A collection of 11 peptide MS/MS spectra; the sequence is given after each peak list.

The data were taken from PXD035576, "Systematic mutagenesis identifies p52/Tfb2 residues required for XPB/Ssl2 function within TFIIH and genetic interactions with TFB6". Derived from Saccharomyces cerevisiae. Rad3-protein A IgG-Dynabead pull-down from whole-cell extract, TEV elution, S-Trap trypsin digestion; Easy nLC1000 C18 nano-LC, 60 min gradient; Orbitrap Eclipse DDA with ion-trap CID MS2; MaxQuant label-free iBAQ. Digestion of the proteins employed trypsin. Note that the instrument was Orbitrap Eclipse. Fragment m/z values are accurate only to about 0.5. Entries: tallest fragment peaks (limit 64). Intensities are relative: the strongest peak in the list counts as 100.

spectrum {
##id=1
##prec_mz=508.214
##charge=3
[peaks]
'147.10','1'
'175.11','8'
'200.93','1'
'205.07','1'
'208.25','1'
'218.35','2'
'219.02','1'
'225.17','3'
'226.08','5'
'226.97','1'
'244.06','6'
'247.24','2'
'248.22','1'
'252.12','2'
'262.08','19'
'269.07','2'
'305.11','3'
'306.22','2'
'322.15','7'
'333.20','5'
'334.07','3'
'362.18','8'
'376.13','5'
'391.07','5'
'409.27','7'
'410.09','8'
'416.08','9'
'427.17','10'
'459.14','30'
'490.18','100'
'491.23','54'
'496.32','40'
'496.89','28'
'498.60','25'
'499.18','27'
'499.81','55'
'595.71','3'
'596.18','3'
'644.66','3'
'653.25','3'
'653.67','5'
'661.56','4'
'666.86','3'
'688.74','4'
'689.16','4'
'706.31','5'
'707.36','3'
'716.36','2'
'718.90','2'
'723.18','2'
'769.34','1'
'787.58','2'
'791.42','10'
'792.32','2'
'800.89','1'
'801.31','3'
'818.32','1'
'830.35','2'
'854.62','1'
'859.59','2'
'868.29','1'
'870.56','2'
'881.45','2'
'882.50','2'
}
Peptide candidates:
1. HTAADSSM(+15.99)NQMDAK [90%]
Modified residues: oxidation on M8 | Molecular formula: C58H95N19O25S2 | Taxon: Saccharomyces cerevisiae | Precursor neutral mass: 1521.620 Da
Fragment annotation:
- y3, 333.20
- y6, 706.31
- y7^2, 427.17
- b5, 496.32
- b8^2, 409.27
- b11^2, 595.71
- b12^2, 653.25
- b13^2, 688.74

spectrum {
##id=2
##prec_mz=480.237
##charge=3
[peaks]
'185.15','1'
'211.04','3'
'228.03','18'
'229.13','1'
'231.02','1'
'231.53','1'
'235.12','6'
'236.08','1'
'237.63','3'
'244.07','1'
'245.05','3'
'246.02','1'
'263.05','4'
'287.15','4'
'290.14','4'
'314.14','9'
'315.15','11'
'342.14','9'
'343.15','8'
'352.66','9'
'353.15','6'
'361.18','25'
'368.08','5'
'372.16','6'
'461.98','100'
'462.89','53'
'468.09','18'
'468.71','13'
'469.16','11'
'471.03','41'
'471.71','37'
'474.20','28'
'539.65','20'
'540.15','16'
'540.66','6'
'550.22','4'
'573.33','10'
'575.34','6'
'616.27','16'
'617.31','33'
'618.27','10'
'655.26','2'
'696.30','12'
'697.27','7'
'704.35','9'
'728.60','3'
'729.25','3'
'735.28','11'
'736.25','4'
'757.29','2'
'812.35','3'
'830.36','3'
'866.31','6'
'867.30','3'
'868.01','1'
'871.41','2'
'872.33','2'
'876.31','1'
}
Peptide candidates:
1. GKDDYGVMVLADR [90%]
Modified residues: none | Molecular formula: C61H99N17O21S | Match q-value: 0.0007 | Taxon: Saccharomyces cerevisiae | Precursor neutral mass: 1437.689 Da
Fragment annotation:
- y2, 290.14
- y3, 361.18
- y4, 474.20
- y4^2, 237.63
- y5, 573.33
- y5^2, 287.15
- y6, 704.35
- y6^2, 352.66
- b7, 735.28
- b7^2, 368.08
- b8, 866.31
- b10^2, 539.65
- b11^2, 575.34
- b7 M+1, 736.25
- b8 M+1, 867.30

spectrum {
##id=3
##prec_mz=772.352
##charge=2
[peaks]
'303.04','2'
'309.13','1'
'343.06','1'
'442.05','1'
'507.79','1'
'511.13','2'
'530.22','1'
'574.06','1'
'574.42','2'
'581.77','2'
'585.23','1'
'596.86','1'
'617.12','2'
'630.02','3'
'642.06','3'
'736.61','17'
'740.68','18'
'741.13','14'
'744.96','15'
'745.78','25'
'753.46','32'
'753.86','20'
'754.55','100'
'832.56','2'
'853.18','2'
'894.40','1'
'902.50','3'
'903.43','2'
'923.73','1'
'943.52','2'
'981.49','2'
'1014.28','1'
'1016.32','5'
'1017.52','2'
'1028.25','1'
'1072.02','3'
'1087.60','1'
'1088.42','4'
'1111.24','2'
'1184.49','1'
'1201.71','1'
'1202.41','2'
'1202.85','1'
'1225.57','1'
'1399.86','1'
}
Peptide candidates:
1. NNNNANNNGSNLQR [90%]
Modified residues: none | Molecular formula: C57H94N26O25 | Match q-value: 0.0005 | Taxon: Saccharomyces cerevisiae | Precursor neutral mass: 1542.689 Da
Fragment annotation:
- y2, 303.04
- y8, 902.50
- y9, 1016.32
- b6, 642.06
- b10, 1014.28
- b5-NH3, 511.13
- y8 M+1, 903.43
- y9 M+1, 1017.52

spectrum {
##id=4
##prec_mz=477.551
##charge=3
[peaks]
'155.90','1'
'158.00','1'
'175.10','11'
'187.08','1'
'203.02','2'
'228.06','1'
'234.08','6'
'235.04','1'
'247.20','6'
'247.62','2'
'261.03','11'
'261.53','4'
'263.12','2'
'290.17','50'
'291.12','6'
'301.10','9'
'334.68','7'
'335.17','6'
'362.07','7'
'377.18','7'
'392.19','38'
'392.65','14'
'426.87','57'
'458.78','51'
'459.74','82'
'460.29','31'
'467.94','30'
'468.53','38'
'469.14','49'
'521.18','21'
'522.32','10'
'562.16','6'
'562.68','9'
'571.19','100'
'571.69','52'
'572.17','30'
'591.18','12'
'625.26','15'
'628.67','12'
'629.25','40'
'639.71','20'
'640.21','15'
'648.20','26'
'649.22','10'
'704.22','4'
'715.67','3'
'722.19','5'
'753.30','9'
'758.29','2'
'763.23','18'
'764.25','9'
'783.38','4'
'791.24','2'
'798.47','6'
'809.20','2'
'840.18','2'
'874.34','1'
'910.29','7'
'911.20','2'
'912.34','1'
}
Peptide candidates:
1. RQVHFDGEGDDR [99%]
Modified residues: none | Molecular formula: C58H87N21O22 | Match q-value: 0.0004 | Taxon: Saccharomyces cerevisiae | Precursor neutral mass: 1429.631 Da
Fragment annotation:
- y1, 175.10
- y2, 290.17
- y3^2, 203.02
- y5, 591.18
- y6, 648.20
- y7, 763.23
- y8, 910.29
- b4, 521.18
- b4^2, 261.03
- b5^2, 334.68
- b6, 783.38
- b6^2, 392.19
- b10^2, 571.19
- b11^2, 629.25
- b10-H2O^2, 562.16
- y6 M+1, 649.22
- y7 M+1, 764.25
- y8 M+1, 911.20

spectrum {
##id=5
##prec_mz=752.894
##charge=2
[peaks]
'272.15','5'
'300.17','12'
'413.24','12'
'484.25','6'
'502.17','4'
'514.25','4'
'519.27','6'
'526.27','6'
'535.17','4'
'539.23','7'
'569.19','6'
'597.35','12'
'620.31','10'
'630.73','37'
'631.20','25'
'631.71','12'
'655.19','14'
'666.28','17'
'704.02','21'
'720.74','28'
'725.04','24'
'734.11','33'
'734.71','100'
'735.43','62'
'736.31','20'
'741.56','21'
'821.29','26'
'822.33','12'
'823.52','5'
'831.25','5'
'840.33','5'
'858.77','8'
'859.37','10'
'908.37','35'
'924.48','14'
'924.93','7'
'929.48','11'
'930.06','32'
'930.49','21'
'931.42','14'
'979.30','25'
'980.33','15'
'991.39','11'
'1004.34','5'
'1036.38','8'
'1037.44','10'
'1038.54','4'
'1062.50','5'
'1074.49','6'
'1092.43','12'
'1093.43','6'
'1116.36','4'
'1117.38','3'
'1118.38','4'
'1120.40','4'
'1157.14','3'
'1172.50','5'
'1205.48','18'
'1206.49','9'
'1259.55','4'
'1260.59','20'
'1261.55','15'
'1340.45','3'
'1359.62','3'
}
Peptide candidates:
1. IWLLASGDTNGMVK [99%]
Modified residues: none | Molecular formula: C67H109N17O20S | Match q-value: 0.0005 | Taxon: Saccharomyces cerevisiae | Precursor neutral mass: 1503.773 Da
Fragment annotation:
- y8, 821.29
- y9, 908.37
- y10, 979.30
- y11, 1092.43
- y12, 1205.48
- b2, 300.17
- b3, 413.24
- b4, 526.27
- b5, 597.35
- b7, 741.56
- b12, 1259.55
- y6-H2O, 631.20
- y11-H2O, 1074.49
- b6-H2O, 666.28
- a2, 272.15
- a9, 929.48
- y8 M+1, 822.33
- y10 M+1, 980.33
- y11 M+1, 1093.43
- y12 M+1, 1206.49

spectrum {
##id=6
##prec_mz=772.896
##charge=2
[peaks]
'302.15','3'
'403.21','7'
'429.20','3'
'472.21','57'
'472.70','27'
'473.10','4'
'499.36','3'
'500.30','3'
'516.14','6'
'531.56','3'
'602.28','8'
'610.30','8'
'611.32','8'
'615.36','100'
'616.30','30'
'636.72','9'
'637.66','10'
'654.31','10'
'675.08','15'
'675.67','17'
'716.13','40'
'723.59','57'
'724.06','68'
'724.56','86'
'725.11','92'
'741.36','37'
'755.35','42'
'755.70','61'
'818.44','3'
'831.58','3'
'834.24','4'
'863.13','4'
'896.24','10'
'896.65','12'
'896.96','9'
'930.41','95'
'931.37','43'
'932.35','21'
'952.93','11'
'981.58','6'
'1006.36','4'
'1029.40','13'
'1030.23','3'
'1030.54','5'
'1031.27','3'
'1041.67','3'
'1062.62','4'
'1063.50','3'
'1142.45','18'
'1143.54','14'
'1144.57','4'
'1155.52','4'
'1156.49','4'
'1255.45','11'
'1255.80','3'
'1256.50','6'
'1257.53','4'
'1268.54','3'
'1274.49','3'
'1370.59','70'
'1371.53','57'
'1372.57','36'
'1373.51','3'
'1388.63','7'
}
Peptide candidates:
1. IMQNDRGDVIIDR [99%]
Modified residues: none | Molecular formula: C63H109N21O22S | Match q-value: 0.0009 | Taxon: Saccharomyces cerevisiae | Precursor neutral mass: 1543.777 Da
Fragment annotation:
- y3, 403.21
- y4, 516.14
- y5, 615.36
- y8^2, 472.21
- y12^2, 716.13
- b5, 602.28
- b8, 930.41
- b9, 1029.40
- b10, 1142.45
- b11, 1255.45
- b12, 1370.59
- y4-NH3, 499.36
- y10-NH3, 1155.52
- y5 M+1, 616.30
- b8 M+1, 931.37
- b9 M+1, 1030.23
- b10 M+1, 1143.54
- b12 M+1, 1371.53

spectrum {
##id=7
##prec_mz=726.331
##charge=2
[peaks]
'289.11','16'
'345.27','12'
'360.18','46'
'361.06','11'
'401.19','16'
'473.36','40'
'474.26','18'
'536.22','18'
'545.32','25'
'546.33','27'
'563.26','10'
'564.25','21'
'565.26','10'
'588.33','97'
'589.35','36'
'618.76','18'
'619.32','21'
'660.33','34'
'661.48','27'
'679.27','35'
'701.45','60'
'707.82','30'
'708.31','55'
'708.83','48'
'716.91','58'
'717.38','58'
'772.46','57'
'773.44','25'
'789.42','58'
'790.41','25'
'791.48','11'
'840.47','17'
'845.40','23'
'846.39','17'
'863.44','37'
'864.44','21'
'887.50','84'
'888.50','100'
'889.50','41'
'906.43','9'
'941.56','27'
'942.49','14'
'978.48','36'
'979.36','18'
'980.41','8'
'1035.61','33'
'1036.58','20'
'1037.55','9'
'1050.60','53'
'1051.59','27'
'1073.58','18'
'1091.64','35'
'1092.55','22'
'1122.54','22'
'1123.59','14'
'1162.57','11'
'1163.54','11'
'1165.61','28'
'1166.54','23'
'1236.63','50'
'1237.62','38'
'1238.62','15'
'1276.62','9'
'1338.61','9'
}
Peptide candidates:
1. MSYETTCQFLTK [90%]
Taxon: Saccharomyces cerevisiae | Precursor neutral mass: 1450.647 Da
Fragment annotation:
- y7, 840.47
- y8, 941.56
- b9, 1091.64
- y5-NH3, 619.32
- parent-H2O^2, 716.91
- y8 M+1, 942.49
- b9 M+1, 1092.55

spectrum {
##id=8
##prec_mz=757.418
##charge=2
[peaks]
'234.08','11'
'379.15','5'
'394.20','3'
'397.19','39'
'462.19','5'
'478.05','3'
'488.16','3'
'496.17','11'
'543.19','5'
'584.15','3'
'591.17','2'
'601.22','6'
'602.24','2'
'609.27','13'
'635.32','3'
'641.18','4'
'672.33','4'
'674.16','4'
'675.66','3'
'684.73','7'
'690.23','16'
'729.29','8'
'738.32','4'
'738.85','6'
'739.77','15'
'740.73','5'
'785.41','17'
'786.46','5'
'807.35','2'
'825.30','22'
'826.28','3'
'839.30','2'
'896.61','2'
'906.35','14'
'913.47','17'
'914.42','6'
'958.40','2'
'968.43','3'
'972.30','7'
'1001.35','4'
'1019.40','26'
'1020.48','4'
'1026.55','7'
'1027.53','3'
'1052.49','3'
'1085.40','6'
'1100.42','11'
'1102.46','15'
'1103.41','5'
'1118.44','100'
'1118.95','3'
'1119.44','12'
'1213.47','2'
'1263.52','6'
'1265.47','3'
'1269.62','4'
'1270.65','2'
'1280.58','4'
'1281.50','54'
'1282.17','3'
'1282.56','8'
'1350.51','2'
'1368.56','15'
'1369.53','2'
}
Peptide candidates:
1. LMDQIQPIIDSLK [90%]
Modified residues: none | Molecular formula: C67H116N16O21S | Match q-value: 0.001 | Taxon: Saccharomyces cerevisiae | Precursor neutral mass: 1512.821 Da
Fragment annotation:
- y4, 462.19
- y7, 785.41
- y8, 913.47
- y9, 1026.55
- y11, 1269.62
- y11^2, 635.32
- b4, 488.16
- b5, 601.22
- b6, 729.29
- b9, 1052.49
- b5-NH3, 584.15
- b5 M+1, 602.24
- y7 M+1, 786.46
- y8 M+1, 914.42
- y9 M+1, 1027.53
- y11 M+1, 1270.65

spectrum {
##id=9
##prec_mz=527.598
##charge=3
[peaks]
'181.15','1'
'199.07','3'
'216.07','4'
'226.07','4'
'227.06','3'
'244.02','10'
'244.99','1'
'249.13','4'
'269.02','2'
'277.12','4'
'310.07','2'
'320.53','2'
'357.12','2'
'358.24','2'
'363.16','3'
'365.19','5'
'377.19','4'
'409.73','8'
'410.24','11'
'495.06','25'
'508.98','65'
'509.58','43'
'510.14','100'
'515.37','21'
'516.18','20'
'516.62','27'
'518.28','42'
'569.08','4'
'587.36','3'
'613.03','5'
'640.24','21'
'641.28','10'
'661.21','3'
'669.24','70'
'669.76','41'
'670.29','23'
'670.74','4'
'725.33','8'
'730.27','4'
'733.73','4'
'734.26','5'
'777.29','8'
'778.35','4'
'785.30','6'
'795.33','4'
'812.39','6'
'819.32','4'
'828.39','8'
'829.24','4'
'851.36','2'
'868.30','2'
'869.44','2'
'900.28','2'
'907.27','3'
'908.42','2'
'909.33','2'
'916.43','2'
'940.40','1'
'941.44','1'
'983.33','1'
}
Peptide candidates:
1. NELKIDDLNESYK [99%]
Modified residues: none | Molecular formula: C68H109N17O26 | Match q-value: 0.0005 | Taxon: Saccharomyces cerevisiae | Precursor neutral mass: 1579.772 Da
Fragment annotation:
- y3^2, 199.07
- y5, 640.24
- y6^2, 377.19
- y10^2, 613.03
- y11^2, 669.24
- b2, 244.02
- b7, 828.39
- y7-NH3, 851.36
- b2-H2O, 226.07
- a2, 216.07
- y5 M+1, 641.28
- b7 M+1, 829.24

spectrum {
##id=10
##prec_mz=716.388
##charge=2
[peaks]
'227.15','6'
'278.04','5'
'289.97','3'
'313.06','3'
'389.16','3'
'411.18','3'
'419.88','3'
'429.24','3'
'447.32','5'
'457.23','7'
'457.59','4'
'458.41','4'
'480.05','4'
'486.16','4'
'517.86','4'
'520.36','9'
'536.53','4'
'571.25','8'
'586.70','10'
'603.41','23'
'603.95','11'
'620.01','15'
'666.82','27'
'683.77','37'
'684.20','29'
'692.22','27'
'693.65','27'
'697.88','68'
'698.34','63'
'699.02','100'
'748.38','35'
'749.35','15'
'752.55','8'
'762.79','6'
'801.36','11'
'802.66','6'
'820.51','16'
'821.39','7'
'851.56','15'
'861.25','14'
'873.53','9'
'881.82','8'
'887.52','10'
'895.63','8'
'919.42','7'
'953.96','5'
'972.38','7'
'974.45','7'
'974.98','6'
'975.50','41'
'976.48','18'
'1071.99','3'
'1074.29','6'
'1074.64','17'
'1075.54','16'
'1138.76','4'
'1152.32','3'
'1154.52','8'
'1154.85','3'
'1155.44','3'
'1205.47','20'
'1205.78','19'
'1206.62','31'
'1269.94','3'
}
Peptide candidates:
1. LLMVNIVEEICR [90%]
Taxon: Saccharomyces cerevisiae | Precursor neutral mass: 1430.761 Da
Fragment annotation:
- y2, 278.04
- y4, 520.36
- y6, 748.38
- y7, 861.25
- y8, 975.50
- y9, 1074.64
- y10, 1205.47
- y10^2, 603.41
- b2, 227.15
- b4, 457.23
- b5, 571.25
- b6, 684.20
- b10, 1154.52
- b8-NH3, 895.63
- a4, 429.24
- y6 M+1, 749.35
- y8 M+1, 976.48

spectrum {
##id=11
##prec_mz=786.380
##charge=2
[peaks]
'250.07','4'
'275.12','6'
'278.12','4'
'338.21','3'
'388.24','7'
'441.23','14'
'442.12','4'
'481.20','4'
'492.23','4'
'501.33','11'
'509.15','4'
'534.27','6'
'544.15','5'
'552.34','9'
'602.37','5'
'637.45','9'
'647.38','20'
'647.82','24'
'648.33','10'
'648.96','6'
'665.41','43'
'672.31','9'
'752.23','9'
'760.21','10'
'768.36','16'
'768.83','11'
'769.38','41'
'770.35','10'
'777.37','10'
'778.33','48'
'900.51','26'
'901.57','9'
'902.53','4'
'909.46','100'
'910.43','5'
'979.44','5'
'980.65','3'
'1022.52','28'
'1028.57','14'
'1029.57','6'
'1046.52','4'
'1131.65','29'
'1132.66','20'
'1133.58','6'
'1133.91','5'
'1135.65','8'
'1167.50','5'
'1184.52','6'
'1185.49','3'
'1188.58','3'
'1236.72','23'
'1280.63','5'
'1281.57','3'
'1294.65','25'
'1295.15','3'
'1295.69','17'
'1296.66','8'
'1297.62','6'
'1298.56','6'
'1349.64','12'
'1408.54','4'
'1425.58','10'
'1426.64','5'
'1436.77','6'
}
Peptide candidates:
1. NYYCQNPSTLIQK [90%]
Taxon: Saccharomyces cerevisiae | Precursor neutral mass: 1570.745 Da
Fragment annotation:
- y2, 275.12
- y3, 388.24
- y4, 501.33
- y5, 602.37
- y8, 900.51
- y9, 1028.57
- y10, 1131.65
- y11, 1294.65
- y11^2, 647.82
- b2, 278.12
- b3, 441.23
- b4, 544.15
- b5, 672.31
- b10, 1184.52
- b11, 1297.62
- b12, 1425.58
- b10-NH3, 1167.50
- b11-NH3, 1280.63
- b12-NH3, 1408.54
- a2, 250.07
- b6-H2O or y7-H2O, 768.36
- y7-NH3 or b6-NH3, 769.38
- parent-H2O^2, 777.37
- parent-NH3^2, 778.33
- b3 M+1, 442.12
- y8 M+1, 901.57
- y9 M+1, 1029.57
- y10 M+1, 1132.66
- b10 M+1, 1185.49
- b11-NH3 M+1, 1281.57
- b11 M+1, 1298.56
- b12 M+1, 1426.64